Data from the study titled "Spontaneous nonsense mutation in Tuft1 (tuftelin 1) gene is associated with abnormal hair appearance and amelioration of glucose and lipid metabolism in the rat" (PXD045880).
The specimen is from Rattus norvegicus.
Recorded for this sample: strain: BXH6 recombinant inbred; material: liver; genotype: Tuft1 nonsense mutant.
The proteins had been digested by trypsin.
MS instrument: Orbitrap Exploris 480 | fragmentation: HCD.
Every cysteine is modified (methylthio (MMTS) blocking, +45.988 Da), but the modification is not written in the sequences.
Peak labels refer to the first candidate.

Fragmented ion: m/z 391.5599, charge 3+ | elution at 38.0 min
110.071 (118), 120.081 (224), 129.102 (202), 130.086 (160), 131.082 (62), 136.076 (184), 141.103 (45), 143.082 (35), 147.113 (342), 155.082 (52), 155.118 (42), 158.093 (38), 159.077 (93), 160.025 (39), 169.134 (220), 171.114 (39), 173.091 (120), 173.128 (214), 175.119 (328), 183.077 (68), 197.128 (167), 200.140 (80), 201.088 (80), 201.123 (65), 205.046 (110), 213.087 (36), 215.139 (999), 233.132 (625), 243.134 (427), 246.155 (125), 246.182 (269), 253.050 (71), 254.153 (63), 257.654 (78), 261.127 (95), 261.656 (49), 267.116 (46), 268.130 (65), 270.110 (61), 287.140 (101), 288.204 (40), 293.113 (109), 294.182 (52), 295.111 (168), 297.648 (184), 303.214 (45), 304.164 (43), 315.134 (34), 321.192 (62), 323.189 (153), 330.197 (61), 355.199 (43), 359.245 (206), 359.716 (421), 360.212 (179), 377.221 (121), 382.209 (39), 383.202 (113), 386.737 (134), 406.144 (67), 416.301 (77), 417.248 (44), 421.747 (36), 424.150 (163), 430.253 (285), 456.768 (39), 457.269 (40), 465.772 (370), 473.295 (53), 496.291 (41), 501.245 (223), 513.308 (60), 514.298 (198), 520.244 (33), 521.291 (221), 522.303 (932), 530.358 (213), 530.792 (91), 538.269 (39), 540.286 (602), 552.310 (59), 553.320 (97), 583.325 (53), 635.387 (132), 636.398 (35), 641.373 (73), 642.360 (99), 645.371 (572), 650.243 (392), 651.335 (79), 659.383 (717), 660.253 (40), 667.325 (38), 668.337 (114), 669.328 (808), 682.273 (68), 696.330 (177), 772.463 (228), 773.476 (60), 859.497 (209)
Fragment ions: y1-H2O+ = 129.102, y1-NH3+ = 130.086, y1+ = 147.113, y3-NH3++ = 200.140, a2+ = 215.139, b2+ = 243.134, y2+ = 303.214, y5-H2O++ = 321.192, y5++ = 330.197, y6++ = 386.737, y3+ = 416.301, y7++ = 430.253, y8-H2O++ = 456.768, y8-H2O++ 13C = 457.269, y8++ = 465.772, y9-H2O++ = 521.291, y5-H2O+ = 641.373, y5-NH3+ = 642.360, y5+ = 659.383, y6+ = 772.463, y7+ = 859.497
ID: LEASIENLRK 0.99
Molecular formula: C50H89N15O17 | Theoretical neutral mass: 1171.6561 Da | Error: +1.5 ppm | Matched intensity: 30% | Cleavages seen: 7 of 9 | From protein: IQ motif containing GTPase activating protein 2 (Iqgap2, A0A8I6AM38) | Protein's organism: Rattus norvegicus | Measured neutral mass: 1171.658 Da | Residues whose order the peaks leave open: L1-E2, E6-N7